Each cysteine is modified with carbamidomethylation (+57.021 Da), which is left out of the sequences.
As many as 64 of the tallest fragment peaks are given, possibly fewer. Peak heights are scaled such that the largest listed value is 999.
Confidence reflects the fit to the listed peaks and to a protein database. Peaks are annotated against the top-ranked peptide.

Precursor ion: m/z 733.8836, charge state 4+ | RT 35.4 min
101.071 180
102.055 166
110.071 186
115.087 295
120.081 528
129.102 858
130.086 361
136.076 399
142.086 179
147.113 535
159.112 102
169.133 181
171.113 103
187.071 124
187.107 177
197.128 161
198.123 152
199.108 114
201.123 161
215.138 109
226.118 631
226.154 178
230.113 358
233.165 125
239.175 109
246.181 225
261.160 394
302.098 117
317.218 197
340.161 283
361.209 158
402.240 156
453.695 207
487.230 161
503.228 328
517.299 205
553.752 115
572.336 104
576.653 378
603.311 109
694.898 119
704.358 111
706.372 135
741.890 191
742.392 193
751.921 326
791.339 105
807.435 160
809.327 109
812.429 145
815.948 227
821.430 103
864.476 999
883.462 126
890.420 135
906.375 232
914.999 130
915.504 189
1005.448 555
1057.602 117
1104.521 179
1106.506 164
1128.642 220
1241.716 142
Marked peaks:
y1: 147.113
y2: 246.181
y3: 317.218
y3++: 159.112
y5: 517.299
y10: 1057.602
y11: 1128.642
y12: 1241.716
y13++: 694.898
y14++: 751.921
y15++: 815.948
y16++: 864.476
y16+++: 576.653
y17++: 914.999
b2: 197.128
b5: 603.311
b6: 704.358
b8: 890.420
b9: 1005.448
b9++: 503.228
b10: 1104.521
y1-H2O: 129.102
y1-NH3: 130.086
y15-NH3++: 807.435
a2: 169.133
internal AV: 171.113
internal GE: 187.071
internal PQ-CO: 198.123
internal TP: 199.108
internal VT: 201.123
internal PQ: 226.118
internal PK: 226.154
internal FL-CO: 233.165
internal FL: 261.160
internal GED: 302.098
internal PQN: 340.161
internal PQNF: 487.230
imm. Q: 101.071
imm. E: 102.055
imm. F: 120.081
imm. Y: 136.076
y17++ iso1: 915.504
First choice: VPKDYTGEDVTPQNFLAVLRGDAEAVK 99%
Calculated monoisotopic mass: 2931.4978 Da
Mass error: +2.6 ppm
Intensity explained: 75%
Cleavages seen: 17 of 26
From protein: Legumain (LGMN, Q99538)
Residues: 99-125
Protein's organism: Homo sapiens
Observed mass: 2931.505 Da

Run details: The analysed material came from Homo sapiens. The sample: strain: EBV-transformed B-lymphoblastoid cell line; material: cells; medium: RPMI with 10% fetal calf serum; extract: HLA-DQ bound peptides, anti-DQ affinity purification and acid elution; method: nano-LC C18, Q Exactive data-dependent acquisition, positive mode. Tandem mass spectra were obtained by HCD.